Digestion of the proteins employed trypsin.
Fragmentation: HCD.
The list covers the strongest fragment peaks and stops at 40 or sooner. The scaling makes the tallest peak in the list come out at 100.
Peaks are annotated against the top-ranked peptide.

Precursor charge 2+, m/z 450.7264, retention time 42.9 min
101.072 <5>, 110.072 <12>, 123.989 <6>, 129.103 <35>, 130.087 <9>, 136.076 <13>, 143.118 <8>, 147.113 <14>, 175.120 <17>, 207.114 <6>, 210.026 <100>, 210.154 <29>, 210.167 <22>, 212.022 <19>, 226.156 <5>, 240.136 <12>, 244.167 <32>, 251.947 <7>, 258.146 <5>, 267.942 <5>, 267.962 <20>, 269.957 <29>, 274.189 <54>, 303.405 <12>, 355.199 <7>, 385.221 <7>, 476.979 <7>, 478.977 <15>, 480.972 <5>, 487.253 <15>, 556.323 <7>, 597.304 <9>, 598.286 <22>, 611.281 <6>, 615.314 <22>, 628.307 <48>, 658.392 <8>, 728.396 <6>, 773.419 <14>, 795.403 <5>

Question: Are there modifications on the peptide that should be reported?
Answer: Nope.

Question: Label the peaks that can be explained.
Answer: 147.11 [y1]; 244.17 [y2]; 487.25 [y4]; 615.31 [y5]; 728.40 [y6]; 129.10 [y1-H2O]; 130.09 [y1-NH3]; 226.16 [y2-H2O]; 355.20 [y3-H2O]; 597.30 [y5-H2O]; 598.29 [y5-NH3]; 258.15 [a3]; 101.07 [immonium Q]

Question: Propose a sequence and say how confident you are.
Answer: DGLQNEPK
Chance of being right: 99%

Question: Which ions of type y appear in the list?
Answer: y1, y2, y4, y5 and y6.

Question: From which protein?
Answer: hydroxymethylglutaryl-CoA lyase (Hmgcl, Q9VM58), residues 35 to 42 (not unique: other genes encoding it, 1).

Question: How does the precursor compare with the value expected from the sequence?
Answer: The theoretical m/z is 450.7247, which gives an error of +3.8 ppm.

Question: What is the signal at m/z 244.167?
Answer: mz=244.167; ion=y2; description=the last 2 residues (PK), charge 1+